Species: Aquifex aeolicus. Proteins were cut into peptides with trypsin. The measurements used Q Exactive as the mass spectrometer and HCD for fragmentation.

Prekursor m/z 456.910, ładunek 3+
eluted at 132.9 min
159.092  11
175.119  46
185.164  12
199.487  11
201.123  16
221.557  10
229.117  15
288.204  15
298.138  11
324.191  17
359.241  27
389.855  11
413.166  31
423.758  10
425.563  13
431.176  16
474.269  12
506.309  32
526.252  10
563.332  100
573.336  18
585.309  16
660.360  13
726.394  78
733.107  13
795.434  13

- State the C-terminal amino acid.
  It is arginine (R).

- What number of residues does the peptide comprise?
  Residues: 12.

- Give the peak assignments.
  175.119 [y1 +R] | 288.204 [y2 +L] | 359.241 [y3 +A] | 506.309 [y4 +F] | 563.332 [y5 +G] | 726.394 [y6 +Y] | 229.117 [b2 +LD] | 431.176 [b4 +DS] | 413.166 [b4-H2O] | 526.252 [b5-H2O] | 201.123 [a2]

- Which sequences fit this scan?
  LDDSLVYGFALR
Est. probability: 99%

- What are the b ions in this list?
  b2 and b4.

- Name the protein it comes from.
  TolC family protein (aq_1332, O67351), residues 71 to 82.

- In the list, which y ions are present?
  y1, y2, y3, y4, y5 and y6.